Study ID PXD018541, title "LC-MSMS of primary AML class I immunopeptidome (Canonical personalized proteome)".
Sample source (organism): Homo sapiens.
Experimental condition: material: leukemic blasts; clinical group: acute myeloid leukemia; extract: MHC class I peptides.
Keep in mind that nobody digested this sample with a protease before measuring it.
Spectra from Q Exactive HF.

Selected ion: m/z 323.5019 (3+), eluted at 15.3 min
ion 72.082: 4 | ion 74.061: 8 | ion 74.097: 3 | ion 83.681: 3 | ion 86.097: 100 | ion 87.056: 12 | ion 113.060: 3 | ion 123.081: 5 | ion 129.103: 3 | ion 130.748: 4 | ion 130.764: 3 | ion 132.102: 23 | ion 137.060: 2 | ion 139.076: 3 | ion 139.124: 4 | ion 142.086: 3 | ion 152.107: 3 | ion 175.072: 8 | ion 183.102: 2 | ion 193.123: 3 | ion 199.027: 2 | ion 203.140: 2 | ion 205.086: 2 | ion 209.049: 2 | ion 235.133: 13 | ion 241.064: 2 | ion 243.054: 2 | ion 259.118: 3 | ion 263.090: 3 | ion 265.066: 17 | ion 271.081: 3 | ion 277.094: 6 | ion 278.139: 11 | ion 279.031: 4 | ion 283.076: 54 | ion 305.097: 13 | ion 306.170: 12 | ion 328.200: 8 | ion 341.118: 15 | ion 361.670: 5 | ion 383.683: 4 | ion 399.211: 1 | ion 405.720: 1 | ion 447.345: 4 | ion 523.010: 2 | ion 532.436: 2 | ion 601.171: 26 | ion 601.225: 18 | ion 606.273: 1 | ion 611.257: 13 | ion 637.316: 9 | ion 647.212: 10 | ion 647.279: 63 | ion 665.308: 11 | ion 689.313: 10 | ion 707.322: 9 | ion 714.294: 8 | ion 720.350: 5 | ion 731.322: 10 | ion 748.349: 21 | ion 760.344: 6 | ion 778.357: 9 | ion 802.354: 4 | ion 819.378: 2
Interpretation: NQREHTAL [fairly high]
Molecular formula: C39H65N15O14
Share of listed intensity explained: 31%
Protein: Large ribosomal subunit protein eL33 (RPL35A, P18077)
Position in protein: 20-27
Taxon: Homo sapiens
Ion assignments:
ion 72.082: 4 = ? | ion 74.061: 8 = immonium T | ion 74.097: 3 = ? | ion 83.681: 3 = ? | ion 86.097: 100 = immonium L/I | ion 87.056: 12 = a1 | ion 113.060: 3 = ? | ion 123.081: 5 = ? | ion 129.103: 3 = ? | ion 130.748: 4 = ? | ion 130.764: 3 = ? | ion 132.102: 23 = y1 | ion 137.060: 2 = ? | ion 139.076: 3 = ? | ion 139.124: 4 = ? | ion 142.086: 3 = ? | ion 152.107: 3 = ? | ion 175.072: 8 = ? | ion 183.102: 2 = ? | ion 193.123: 3 = ? | ion 199.027: 2 = ? | ion 203.140: 2 = y2 | ion 205.086: 2 = ? | ion 209.049: 2 = ? | ion 235.133: 13 = ? | ion 241.064: 2 = ? | ion 243.054: 2 = ? | ion 259.118: 3 = ? | ion 263.090: 3 = ? | ion 265.066: 17 = ? | ion 271.081: 3 = ? | ion 277.094: 6 = ? | ion 278.139: 11 = ? | ion 279.031: 4 = ? | ion 283.076: 54 = ? | ion 305.097: 13 = ? | ion 306.170: 12 = ? | ion 328.200: 8 = ? | ion 341.118: 15 = ? | ion 361.670: 5 = ? | ion 383.683: 4 = b6++ | ion 399.211: 1 = b3 | ion 405.720: 1 = ? | ion 447.345: 4 = ? | ion 523.010: 2 = ? | ion 532.436: 2 = ? | ion 601.171: 26 = ? | ion 601.225: 18 = ? | ion 606.273: 1 = ? | ion 611.257: 13 = ? | ion 637.316: 9 = a5 | ion 647.212: 10 = ? | ion 647.279: 63 = ? | ion 665.308: 11 = b5 | ion 689.313: 10 = ? | ion 707.322: 9 = ? | ion 714.294: 8 = ? | ion 720.350: 5 = ? | ion 731.322: 10 = ? | ion 748.349: 21 = b6-H2O | ion 760.344: 6 = ? | ion 778.357: 9 = ? | ion 802.354: 4 = ? | ion 819.378: 2 = ?